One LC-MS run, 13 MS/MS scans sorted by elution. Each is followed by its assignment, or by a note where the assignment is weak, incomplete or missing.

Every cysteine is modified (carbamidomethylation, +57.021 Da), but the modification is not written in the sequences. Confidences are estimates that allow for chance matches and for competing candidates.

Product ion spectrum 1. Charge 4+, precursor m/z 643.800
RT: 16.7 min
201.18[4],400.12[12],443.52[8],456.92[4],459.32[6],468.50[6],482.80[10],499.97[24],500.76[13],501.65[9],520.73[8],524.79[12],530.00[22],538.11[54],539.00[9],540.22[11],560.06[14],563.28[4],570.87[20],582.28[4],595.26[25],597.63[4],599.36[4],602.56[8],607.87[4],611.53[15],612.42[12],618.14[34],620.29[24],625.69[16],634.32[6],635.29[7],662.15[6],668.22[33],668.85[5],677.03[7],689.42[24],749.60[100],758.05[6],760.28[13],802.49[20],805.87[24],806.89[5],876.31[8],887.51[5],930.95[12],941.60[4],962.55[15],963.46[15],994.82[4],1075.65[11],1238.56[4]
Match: LYHPSNSYIYLYGDGDMDAHLK
Match confidence: strong
What each peak is:
  400.12 b(7)++
  468.50 y(4)+
  499.97 y(13)+++
  530.00 y(10)++
  611.53 y(11)++
  668.22 y(12)++
  749.60 y(13)++
  758.05 b(12)++
  805.87 y(14)++
  887.51 y(15)++
  930.95 y(16)++
  962.55 b(8)+
  1075.65 b(9)+
  1238.56 b(10)+

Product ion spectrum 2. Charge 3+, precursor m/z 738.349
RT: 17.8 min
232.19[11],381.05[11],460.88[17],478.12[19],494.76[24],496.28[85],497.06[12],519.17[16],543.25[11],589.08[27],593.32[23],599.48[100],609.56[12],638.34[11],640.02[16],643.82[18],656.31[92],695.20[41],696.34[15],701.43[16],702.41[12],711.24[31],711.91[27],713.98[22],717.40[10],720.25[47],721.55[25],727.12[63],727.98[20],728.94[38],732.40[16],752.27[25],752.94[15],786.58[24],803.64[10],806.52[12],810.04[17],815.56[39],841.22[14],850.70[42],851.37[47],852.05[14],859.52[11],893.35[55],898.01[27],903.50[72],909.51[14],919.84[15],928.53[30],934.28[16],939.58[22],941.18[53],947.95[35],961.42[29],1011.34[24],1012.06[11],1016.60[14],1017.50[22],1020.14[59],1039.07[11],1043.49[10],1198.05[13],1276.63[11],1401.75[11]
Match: KDADYFYICVNNTIYGTR
Match confidence: very strong
What each peak is:
  496.28 y(4)+
  519.17 y(9)++
  589.08 b(9)++
  593.32 b(5)+
  599.48 y(10)++
  609.56 y(5)+
  638.34 b(10)++
  656.31 y(11)++
  695.20 b(11)++
  732.40 p-H2O+++
  752.27 b(12)++
  859.52 b(14)++
  903.50 b(7)+
  941.18 b(15)++
  1016.60 b(8)+
  1020.14 b(17)++

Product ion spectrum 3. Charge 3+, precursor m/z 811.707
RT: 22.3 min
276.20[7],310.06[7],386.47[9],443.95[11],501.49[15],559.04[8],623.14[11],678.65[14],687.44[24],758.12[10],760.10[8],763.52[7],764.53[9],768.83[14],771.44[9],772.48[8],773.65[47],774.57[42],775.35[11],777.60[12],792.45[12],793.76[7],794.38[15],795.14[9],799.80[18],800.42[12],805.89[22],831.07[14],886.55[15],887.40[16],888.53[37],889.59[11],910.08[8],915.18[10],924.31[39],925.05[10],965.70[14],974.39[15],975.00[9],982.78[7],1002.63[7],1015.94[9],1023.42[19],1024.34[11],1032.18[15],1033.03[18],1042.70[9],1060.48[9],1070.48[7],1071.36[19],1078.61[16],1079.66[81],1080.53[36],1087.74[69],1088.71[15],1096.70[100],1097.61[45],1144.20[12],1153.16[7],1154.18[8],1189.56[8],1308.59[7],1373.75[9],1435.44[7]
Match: LKEDTWDGDEKDDDRPIEEK
Match confidence: very strong
What each peak is:
  276.20 y(2)+
  386.47 y(6)++
  443.95 y(7)++
  501.49 y(8)++ or y(4)-NH3+
  559.04 y(9)++
  623.14 y(10)++
  678.65 y(11)-H2O++
  687.44 y(11)++
  764.53 y(13)-H2O++
  771.44 y(6)+
  773.65 y(13)++
  805.89 p-H2O+++
  831.07 y(14)++
  886.55 y(7)+
  888.53 b(7)+
  889.59 b(7)+ 13C
  910.08 b(15)++
  915.18 y(15)-H2O++
  924.31 y(15)++
  965.70 y(16)-H2O++
  974.39 y(16)++
  1032.18 y(17)++
  1060.48 b(9)+
  1070.48 b(18)-H2O++
  1079.66 b(18)++
  1087.74 y(18)-H2O++
  1096.70 y(18)++
  1144.20 b(19)++
  1189.56 b(10)+
  1373.75 y(11)+

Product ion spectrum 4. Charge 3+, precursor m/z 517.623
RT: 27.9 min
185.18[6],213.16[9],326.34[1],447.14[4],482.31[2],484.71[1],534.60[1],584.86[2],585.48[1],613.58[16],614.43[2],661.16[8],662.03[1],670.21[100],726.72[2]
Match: VIIGTVNGDLHDIGK
Match confidence: strong
What each peak is:
  185.18 a(2)+
  213.16 b(2)+
  326.34 b(3)+
  447.14 y(13)+++
  613.58 y(12)++
  661.16 y(13)-H2O++
  670.21 y(13)++
  726.72 y(14)++

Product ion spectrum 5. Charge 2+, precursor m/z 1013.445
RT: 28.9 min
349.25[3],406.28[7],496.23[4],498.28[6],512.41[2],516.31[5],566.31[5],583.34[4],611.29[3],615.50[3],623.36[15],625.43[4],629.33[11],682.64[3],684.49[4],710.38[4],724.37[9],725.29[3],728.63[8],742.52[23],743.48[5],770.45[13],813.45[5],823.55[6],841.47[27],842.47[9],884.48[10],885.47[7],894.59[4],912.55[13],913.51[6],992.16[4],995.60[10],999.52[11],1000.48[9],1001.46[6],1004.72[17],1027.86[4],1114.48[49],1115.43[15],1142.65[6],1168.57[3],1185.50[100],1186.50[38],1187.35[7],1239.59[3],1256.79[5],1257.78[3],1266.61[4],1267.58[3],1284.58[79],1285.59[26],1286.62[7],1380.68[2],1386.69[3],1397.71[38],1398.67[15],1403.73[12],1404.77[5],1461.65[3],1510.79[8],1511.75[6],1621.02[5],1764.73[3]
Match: VEDGDIIVADDNFGCGSSR
Match confidence: very strong
What each peak is:
  349.25 y(3)+
  406.28 y(4)+
  498.28 b(5)-H2O+
  516.31 b(5)+
  566.31 y(5)+
  611.29 b(6)-H2O+
  623.36 y(6)+
  629.33 b(6)+
  724.37 b(7)-H2O+
  725.29 b(7)-H2O+ 13C
  742.52 b(7)+
  743.48 b(7)+ 13C
  770.45 y(7)+
  823.55 b(8)-H2O+
  841.47 b(8)+
  842.47 b(8)+ 13C
  884.48 y(8)+
  885.47 y(8)+ 13C
  894.59 b(9)-H2O+
  912.55 b(9)+
  913.51 b(9)+ 13C
  999.52 y(9)+
  1000.48 y(9)+ 13C
  1004.72 p-H2O++
  1114.48 y(10)+
  1115.43 y(10)+ 13C
  1142.65 b(11)+
  1168.57 y(11)-NH3+
  1185.50 y(11)+
  1186.50 y(11)+ 13C
  1239.59 b(12)-NH3+
  1256.79 b(12)+
  1257.78 b(12)+ 13C
  1266.61 y(12)-H2O+
  1284.58 y(12)+
  1285.59 y(12)+ 13C
  1380.68 y(13)-NH3+
  1386.69 b(13)-NH3+
  1397.71 y(13)+
  1398.67 y(13)+ 13C
  1403.73 b(13)+
  1404.77 b(13)+ 13C
  1510.79 y(14)+
  1511.75 y(14)+ 13C
  1764.73 b(17)+

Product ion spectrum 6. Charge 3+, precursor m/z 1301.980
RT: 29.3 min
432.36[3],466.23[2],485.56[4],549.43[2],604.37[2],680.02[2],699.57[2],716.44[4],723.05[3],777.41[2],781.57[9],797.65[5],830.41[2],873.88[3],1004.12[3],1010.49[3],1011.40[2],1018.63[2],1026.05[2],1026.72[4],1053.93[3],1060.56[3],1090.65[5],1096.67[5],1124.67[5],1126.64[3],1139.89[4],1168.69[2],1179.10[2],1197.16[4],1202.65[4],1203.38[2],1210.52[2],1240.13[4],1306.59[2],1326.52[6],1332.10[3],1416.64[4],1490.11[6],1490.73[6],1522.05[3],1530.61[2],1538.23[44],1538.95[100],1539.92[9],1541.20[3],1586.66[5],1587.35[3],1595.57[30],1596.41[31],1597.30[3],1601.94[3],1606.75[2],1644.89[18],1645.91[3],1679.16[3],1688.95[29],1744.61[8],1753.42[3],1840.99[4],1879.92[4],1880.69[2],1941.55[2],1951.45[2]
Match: LSVTQSVNPPTEASTNSSSGNVSVAGDSLSGQYTVHVVK
Match confidence: strong
What each peak is:
  830.41 y(16)++
  1124.67 b(11)+
  1139.89 y(23)++
  1306.59 b(13)-H2O+
  1538.23 y(31)++
  1595.57 y(32)++
  1644.89 y(33)++

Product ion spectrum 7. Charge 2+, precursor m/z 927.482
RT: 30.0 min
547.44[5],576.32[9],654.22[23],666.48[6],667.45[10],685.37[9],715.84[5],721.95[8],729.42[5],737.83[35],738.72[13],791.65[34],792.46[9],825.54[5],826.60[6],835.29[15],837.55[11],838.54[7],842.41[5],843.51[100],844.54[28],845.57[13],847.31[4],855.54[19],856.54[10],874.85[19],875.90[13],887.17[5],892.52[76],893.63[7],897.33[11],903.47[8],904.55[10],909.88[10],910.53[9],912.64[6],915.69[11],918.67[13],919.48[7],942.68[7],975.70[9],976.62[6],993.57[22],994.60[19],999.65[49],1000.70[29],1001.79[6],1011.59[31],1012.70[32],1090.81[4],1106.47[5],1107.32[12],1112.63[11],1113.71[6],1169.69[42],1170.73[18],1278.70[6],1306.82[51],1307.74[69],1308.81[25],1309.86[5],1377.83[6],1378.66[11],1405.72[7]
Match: GQSPESVGIGVPGIVSADGK
Match confidence: strong
What each peak is:
  576.32 y(6)+
  667.45 b(7)-H2O+
  685.37 b(7)+
  729.42 y(8)-NH3+
  791.65 y(17)++
  825.54 y(9)-H2O+
  835.29 y(18)++
  837.55 b(9)-H2O+
  843.51 y(9)+
  844.54 y(9)+ 13C
  855.54 b(9)+
  856.54 b(9)+ 13C
  912.64 b(10)+
  918.67 p-H2O++
  942.68 y(10)+
  993.57 b(11)-H2O+
  999.65 y(11)+
  1000.70 y(11)+ 13C
  1011.59 b(11)+
  1112.63 y(12)+
  1113.71 y(12)+ 13C
  1169.69 y(13)+
  1170.73 y(13)+ 13C
  1278.70 b(14)+
  1377.83 b(15)+

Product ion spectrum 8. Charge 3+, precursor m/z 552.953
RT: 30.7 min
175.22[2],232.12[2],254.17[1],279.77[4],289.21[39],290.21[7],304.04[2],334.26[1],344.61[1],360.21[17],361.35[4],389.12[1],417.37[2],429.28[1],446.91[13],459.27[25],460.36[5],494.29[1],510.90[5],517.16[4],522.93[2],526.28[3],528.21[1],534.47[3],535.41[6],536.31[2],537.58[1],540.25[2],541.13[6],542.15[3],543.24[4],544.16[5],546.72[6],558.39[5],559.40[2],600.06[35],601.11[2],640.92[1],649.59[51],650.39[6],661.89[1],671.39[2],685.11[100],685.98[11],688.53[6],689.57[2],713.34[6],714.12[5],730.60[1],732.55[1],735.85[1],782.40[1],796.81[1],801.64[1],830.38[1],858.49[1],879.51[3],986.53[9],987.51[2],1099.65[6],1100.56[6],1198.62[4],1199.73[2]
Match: SAESYKRLYAAGANR
Match confidence: moderate
What each peak is:
  289.21 y(2)+
  360.21 y(3)+
  361.35 y(3)+ 13C
  459.27 b(8)-H2O++
  649.59 b(12)++
  685.11 b(13)++

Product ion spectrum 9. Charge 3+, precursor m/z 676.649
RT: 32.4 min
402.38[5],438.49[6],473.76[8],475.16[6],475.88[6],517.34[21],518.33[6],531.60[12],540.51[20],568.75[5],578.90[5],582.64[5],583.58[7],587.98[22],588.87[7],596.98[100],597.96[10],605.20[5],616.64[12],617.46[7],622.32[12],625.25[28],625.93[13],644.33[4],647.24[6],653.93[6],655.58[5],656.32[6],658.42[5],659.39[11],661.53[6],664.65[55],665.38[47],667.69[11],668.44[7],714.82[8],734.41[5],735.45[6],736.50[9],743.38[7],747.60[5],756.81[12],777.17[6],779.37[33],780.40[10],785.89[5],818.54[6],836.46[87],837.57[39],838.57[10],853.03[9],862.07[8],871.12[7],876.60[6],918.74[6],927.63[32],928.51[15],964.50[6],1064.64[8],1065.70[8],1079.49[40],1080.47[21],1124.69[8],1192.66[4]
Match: QADGSYLGTADIGDFDNIR
Match confidence: very strong
What each peak is:
  402.38 y(3)+
  473.76 b(10)-H2O++
  517.34 y(4)+
  518.33 y(4)+ 13C
  540.51 b(11)++
  587.98 b(12)-H2O++
  596.98 b(12)++
  616.64 b(13)-H2O++
  622.32 b(6)+
  625.25 b(13)++
  735.45 b(7)+
  756.81 b(15)++
  779.37 y(6)+
  780.40 y(6)+ 13C
  836.46 y(7)+
  837.57 y(7)+ 13C
  862.07 b(17)-H2O++
  871.12 b(17)++
  927.63 b(18)++
  964.50 b(10)+
  1064.64 y(9)+
  1079.49 b(11)+
  1080.47 b(11)+ 13C
  1192.66 b(12)+

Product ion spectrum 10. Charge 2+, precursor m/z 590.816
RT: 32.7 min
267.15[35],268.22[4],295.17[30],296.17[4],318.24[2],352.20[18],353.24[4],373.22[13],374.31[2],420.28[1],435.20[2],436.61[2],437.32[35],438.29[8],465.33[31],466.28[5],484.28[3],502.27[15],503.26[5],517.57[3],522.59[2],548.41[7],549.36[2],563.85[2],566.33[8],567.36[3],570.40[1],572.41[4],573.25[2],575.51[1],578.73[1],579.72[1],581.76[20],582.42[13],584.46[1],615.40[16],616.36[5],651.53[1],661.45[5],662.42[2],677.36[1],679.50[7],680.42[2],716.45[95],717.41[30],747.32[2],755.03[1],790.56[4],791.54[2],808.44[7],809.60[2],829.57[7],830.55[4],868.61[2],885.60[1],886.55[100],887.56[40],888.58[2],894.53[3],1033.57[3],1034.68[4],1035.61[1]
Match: FFGITIEPEK
Match confidence: very strong
What each peak is:
  267.15 a(2)+
  295.17 b(2)+
  352.20 b(3)+
  353.24 b(3)+ 13C
  373.22 y(3)+
  374.31 y(3)+ 13C
  437.32 a(4)+
  465.33 b(4)+
  466.28 b(4)+ 13C
  484.28 y(4)-H2O+
  502.27 y(4)+
  503.26 y(4)+ 13C
  517.57 y(9)++
  548.41 b(5)-H2O+
  549.36 b(5)-H2O+ 13C
  566.33 b(5)+
  567.36 b(5)+ 13C
  581.76 p-H2O++
  615.40 y(5)+
  616.36 y(5)+ 13C
  661.45 b(6)-H2O+
  662.42 b(6)-H2O+ 13C
  679.50 b(6)+
  680.42 b(6)+ 13C
  716.45 y(6)+
  717.41 y(6)+ 13C
  790.56 b(7)-H2O+
  791.54 b(7)-H2O+ 13C
  808.44 b(7)+
  809.60 b(7)+ 13C
  829.57 y(7)+
  830.55 y(7)+ 13C
  886.55 y(8)+
  887.56 y(8)+ 13C
  1033.57 y(9)+
  1034.68 b(9)+
  1035.61 b(9)+ 13C

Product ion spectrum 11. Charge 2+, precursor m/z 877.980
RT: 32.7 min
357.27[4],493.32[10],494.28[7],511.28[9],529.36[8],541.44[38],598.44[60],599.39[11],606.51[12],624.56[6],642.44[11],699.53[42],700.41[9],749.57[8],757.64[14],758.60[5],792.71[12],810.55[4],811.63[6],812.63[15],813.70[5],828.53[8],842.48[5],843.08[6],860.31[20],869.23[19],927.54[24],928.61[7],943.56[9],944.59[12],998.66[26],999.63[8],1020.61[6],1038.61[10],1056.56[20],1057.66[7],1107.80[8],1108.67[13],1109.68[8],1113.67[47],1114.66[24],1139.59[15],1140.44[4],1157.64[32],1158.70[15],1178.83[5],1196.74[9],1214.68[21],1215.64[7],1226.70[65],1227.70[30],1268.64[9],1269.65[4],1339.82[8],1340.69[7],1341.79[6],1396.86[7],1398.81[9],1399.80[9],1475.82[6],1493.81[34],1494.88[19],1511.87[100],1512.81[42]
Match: GLSTGILDADITGPSIPK
Match confidence: very strong
What each peak is:
  357.27 y(3)+
  511.28 b(6)-H2O+
  529.36 b(6)+
  541.44 y(5)+
  598.44 y(6)+
  599.39 y(6)+ 13C
  624.56 b(7)-H2O+
  642.44 b(7)+
  699.53 y(7)+
  700.41 y(7)+ 13C
  749.57 y(15)++
  757.64 b(8)+
  758.60 b(8)+ 13C
  810.55 b(9)-H2O+
  812.63 y(8)+
  813.70 y(8)+ 13C
  828.53 b(9)+
  869.23 p-H2O++
  927.54 y(9)+
  928.61 y(9)+ 13C
  943.56 b(10)+
  998.66 y(10)+
  999.63 y(10)+ 13C
  1038.61 b(11)-H2O+
  1056.56 b(11)+
  1057.66 b(11)+ 13C
  1113.67 y(11)+
  1114.66 y(11)+ 13C
  1139.59 b(12)-H2O+
  1140.44 b(12)-H2O+ 13C
  1157.64 b(12)+
  1158.70 b(12)+ 13C
  1196.74 b(13)-H2O+
  1214.68 b(13)+
  1215.64 b(13)+ 13C
  1226.70 y(12)+
  1227.70 y(12)+ 13C
  1339.82 y(13)+
  1340.69 y(13)+ 13C
  1396.86 y(14)+
  1398.81 b(15)+
  1399.80 b(15)+ 13C
  1493.81 b(16)-H2O+
  1494.88 b(16)-H2O+ 13C
  1511.87 b(16)+
  1512.81 b(16)+ 13C

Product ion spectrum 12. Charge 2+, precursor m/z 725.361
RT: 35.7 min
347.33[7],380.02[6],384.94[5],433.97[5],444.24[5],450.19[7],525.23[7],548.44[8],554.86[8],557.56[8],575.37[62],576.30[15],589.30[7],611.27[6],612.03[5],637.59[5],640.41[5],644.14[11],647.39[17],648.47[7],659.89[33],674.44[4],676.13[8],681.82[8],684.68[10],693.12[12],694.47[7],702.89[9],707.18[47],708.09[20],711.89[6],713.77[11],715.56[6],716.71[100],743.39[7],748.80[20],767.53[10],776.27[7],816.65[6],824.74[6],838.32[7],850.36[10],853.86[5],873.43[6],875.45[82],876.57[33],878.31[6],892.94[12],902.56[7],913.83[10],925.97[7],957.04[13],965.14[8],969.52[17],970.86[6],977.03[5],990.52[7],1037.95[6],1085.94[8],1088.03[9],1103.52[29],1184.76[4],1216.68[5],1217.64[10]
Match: TM(+15.99)ADIDLVDINTI
Match confidence: very strong
What each peak is:
  347.33 y(3)+
  548.44 b(5)+
  575.37 y(5)+
  576.30 y(5)+ 13C
  674.44 y(6)+
  716.71 p-H2O++
  776.27 b(7)+
  875.45 b(8)+
  876.57 b(8)+ 13C
  902.56 y(8)+
  990.52 b(9)+
  1103.52 b(10)+
  1184.76 y(11)-NH3+
  1217.64 b(11)+

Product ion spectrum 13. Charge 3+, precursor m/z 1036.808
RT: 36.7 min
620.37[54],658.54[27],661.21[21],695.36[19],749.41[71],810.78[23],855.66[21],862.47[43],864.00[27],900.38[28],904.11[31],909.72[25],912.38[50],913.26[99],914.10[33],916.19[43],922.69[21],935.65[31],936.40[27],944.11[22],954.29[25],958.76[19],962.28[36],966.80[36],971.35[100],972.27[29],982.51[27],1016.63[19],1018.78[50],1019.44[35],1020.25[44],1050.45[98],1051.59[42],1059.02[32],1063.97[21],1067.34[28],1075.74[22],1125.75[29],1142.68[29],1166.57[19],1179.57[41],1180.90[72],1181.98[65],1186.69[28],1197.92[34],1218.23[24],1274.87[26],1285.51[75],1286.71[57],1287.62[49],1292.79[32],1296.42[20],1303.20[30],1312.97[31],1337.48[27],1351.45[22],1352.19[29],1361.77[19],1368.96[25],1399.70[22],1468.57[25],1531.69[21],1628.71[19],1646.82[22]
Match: GDLSLGDANDEVVNCSGLLEGMIETENTR
Match confidence: very strong
What each peak is:
  620.37 y(5)+
  749.41 y(6)+
  855.66 y(15)++
  862.47 y(7)+
  912.38 y(16)++
  962.28 y(17)++
  1050.45 y(9)+
  1051.59 y(9)+ 13C
  1179.57 y(10)+
  1180.90 b(23)++
  1186.69 b(12)+
  1285.51 b(13)+
  1286.71 b(13)+ 13C
  1292.79 y(11)+
  1303.20 y(24)-H2O++
  1368.96 y(25)++
  1399.70 b(14)+
  1628.71 b(16)-H2O+
  1646.82 b(16)+

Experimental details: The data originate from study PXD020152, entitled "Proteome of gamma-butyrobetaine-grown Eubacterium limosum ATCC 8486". Sampled organism(s): Eubacterium limosum. Experimental condition: strain: ATCC 8486; genome: CP019962.1; material: cells; treatment: gamma-butyrobetaine as growth substrate; dose: 50 mM; medium: defined anaerobic low salt medium. Enzyme: trypsin. Recorded on Orbitrap Fusion. Fragments were measured at unit resolution, so match them within 0.5 m/z.